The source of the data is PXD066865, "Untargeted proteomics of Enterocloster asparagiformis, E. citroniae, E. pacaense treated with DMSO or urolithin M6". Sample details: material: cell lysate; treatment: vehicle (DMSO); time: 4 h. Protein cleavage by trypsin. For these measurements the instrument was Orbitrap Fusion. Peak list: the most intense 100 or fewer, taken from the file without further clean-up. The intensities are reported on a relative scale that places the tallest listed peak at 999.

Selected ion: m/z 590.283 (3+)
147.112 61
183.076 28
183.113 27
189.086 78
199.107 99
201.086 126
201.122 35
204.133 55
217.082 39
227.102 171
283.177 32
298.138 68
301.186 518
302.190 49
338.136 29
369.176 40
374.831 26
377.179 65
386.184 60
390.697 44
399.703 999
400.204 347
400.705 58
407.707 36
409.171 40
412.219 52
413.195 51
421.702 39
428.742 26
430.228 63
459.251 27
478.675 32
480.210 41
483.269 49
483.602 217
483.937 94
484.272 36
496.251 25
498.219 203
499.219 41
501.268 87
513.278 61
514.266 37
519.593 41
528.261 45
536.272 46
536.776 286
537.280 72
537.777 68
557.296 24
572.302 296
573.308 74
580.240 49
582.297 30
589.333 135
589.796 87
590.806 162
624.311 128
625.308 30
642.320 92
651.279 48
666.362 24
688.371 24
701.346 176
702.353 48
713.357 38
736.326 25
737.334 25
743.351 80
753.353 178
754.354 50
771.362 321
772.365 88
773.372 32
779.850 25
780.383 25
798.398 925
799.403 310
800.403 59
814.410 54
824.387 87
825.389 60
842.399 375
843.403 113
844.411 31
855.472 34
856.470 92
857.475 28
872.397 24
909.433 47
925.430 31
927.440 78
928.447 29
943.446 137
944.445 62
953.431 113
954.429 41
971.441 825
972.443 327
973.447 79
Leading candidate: EVREQEAEPEAAEPGK, secure, 99%
Modifications: none
Matched intensity: 78%
Backbone bonds with an ion: 12 of 15
Protein: NDP-sugar pyrophosphorylase family protein (ABID13_005167, A0AA41FHK1)
Precursor neutral mass: 1767.827 Da
Assignments: 147.112 -> y1, 183.076 -> internal EA-H2O, 199.107 -> internal EP-CO, 201.086 -> internal EA, 201.122 -> a2, 204.133 -> y2, 227.102 -> internal EP, 283.177 -> y3-H2O, 298.138 -> internal AEP, 301.186 -> y3, 302.190 -> y3 iso1, 369.176 -> internal PEAA, 377.179 -> b6-H2O++, 386.184 -> b6++, 390.697 -> y8-H2O++, 399.703 -> y8++, 400.204 -> y8++ iso1, 400.705 -> y8++ iso2, 412.219 -> y4-H2O, 413.195 -> b7-NH3++, 421.702 -> b7++, 430.228 -> y4, 496.251 -> b4-H2O, 498.219 -> internal PEAAE, 499.219 -> internal PEAAE iso1, 501.268 -> y5, 513.278 -> internal VREQ, 514.266 -> b4, 572.302 -> y6, 573.308 -> y6 iso1, 624.311 -> b5-H2O, 642.320 -> b5, 701.346 -> y7, 702.353 -> y7 iso1, 753.353 -> b6-H2O, 754.354 -> b6-H2O iso1, 771.362 -> b6, 772.365 -> b6 iso1, 773.372 -> b6 iso2, 780.383 -> y8-H2O, 798.398 -> y8, 799.403 -> y8 iso1, 800.403 -> y8 iso2, 824.387 -> b7-H2O, 825.389 -> b7-H2O iso1, 842.399 -> b7, 843.403 -> b7 iso1, 844.411 -> b7 iso2, 909.433 -> y9-H2O, 927.440 -> y9, 928.447 -> y9 iso1, 943.446 -> a8, 944.445 -> a8 iso1, 953.431 -> b8-H2O, 954.429 -> b8-H2O iso1, 971.441 -> b8, 972.443 -> b8 iso1, 973.447 -> b8 iso2